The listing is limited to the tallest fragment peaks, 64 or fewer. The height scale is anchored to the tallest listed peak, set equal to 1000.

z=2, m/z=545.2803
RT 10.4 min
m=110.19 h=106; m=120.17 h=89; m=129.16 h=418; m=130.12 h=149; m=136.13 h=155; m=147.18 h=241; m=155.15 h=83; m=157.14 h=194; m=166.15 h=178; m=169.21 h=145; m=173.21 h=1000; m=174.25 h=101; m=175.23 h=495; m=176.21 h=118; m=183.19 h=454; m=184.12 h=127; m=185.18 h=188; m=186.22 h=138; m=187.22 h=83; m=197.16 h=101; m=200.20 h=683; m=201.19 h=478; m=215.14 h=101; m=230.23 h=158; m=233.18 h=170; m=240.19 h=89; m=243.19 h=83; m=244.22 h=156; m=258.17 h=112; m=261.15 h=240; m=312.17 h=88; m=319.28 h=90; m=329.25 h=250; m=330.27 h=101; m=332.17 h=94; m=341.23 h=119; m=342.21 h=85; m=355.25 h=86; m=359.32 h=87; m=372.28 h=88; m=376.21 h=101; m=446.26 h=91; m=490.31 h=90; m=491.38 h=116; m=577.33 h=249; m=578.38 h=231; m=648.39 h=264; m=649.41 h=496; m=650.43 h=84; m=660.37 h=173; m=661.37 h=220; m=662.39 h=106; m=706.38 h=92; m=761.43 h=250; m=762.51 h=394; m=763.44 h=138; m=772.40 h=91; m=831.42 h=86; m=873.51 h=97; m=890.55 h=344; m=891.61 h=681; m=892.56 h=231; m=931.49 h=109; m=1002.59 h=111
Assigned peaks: 175.23 [y1 +R] | 490.31 [y4 +TVD] | 577.33 [y5 +S] | 648.39 [y6 +A] | 761.43 [y7 +L] | 890.55 [y8 +E] | 200.20 [b2 +AQ] | 329.25 [b3 +E] | 873.51 [y8-NH3] | 183.19 [b2-NH3] | 312.17 [b3-NH3] | 372.28 [y3-NH3 or y7-H2O^2+]
Matches:
- AQELASTVDR	99%
Modified residues: none
Calculated mass: 1088.5462 Da
Matched intensity: 26%
Cleavages seen: 6 of 9
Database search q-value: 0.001
Protein: Laminin subunit alpha (LOC412663, A0A7M7MR84)
Protein positions: 2310-2319

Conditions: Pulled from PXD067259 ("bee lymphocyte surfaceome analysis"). The sample analysed here came from Apis mellifera. Experimental condition: material: hemocytes; extract: cell-surface tryptic shaving peptides. Proteolysis was carried out with trypsin. Fragmentation by HCD; spectra measured on Orbitrap Exploris 240. Fragment masses are of low resolution, good to about 0.5 m/z.